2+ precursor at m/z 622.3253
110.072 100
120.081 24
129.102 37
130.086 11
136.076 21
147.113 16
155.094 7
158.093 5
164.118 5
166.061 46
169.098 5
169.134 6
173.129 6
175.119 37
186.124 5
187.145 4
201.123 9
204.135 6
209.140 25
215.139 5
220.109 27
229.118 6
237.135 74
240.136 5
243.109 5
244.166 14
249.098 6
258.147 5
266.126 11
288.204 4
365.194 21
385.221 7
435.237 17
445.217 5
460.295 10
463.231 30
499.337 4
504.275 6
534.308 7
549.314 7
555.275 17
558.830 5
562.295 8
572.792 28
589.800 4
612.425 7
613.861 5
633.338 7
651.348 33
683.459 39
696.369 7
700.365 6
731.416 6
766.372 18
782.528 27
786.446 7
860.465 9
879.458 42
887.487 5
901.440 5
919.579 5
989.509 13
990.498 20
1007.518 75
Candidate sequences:
* VHQLDFSLER	0.99
Chemical formula: C55H86N16O17
Calculated monoisotopic mass: 1242.6357 Da
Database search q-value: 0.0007
Observed mass: 1242.636 Da
Residues the ladder does not order: S7-E9
Explained peaks:
110.072 100 H immonium
120.081 24 F immonium
129.102 37 n/a
130.086 11 n/a
136.076 21 n/a
147.113 16 n/a
155.094 7 n/a
158.093 5 y1-NH3
164.118 5 n/a
166.061 46 n/a
169.098 5 n/a
169.134 6 n/a
173.129 6 int(SL-CO)
175.119 37 y1
186.124 5 n/a
187.145 4 n/a
201.123 9 int(SL)
204.135 6 n/a
209.140 25 a2
215.139 5 n/a
220.109 27 n/a
229.118 6 int(LD)
237.135 74 b2
240.136 5 n/a
243.109 5 n/a
244.166 14 n/a
249.098 6 n/a
258.147 5 n/a
266.126 11 int(HQ)
288.204 4 n/a
365.194 21 b3
385.221 7 n/a
435.237 17 n/a
445.217 5 n/a
460.295 10 n/a
463.231 30 n/a
499.337 4 n/a
504.275 6 y4
534.308 7 n/a
549.314 7 n/a
555.275 17 n/a
558.830 5 n/a
562.295 8 n/a
572.792 28 y9(2+)
589.800 4 n/a
612.425 7 n/a
613.861 5 n/a
633.338 7 y5-H2O
651.348 33 y5
683.459 39 n/a
696.369 7 n/a
700.365 6 n/a
731.416 6 n/a
766.372 18 y6
782.528 27 n/a
786.446 7 n/a
860.465 9 n/a
879.458 42 y7
887.487 5 n/a
901.440 5 n/a
919.579 5 n/a
989.509 13 y8-H2O
990.498 20 y8-NH3
1007.518 75 y8

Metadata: Protease for the digest: trypsin. Precursor fragmentation: HCD.